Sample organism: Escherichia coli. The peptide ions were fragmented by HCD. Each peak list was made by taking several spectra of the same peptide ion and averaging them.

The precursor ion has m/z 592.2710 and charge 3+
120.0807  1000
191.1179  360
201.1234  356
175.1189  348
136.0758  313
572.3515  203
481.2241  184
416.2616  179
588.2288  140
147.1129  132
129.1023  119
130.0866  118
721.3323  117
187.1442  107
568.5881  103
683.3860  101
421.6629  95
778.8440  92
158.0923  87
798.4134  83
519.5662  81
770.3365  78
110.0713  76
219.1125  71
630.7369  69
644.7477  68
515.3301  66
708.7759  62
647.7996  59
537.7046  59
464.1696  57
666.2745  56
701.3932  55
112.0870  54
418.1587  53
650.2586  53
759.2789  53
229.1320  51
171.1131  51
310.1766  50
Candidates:
#1 AFDFAC[Carbamidomethyl]LPNEGVGLAR with a potassium ion in place of a proton (+37.956 Da) (unlocalised) (0.90)
Peak labels: 120.0807 (Imm-F), 191.1179 (a(2)), 175.1189 (y(1)), 572.3515 (y(6)), 481.2241 (y(13) 3+), 416.2616 (y(4)), 721.3323 (y(13) 2+), 568.5881 (y(15) 3+), 778.8440 (y(14) 2+), 158.0923 (y(1)-NH3), 519.5662 (y(14) 3+), 770.3365 (y(14)-NH3 2+), 219.1125 (b(2)), 515.3301 (y(5)), 647.7996 (y(12) 2+), 112.0870 (Imm-R-NH3), 229.1320 (y(2)-NH3), 171.1131 (internal GL)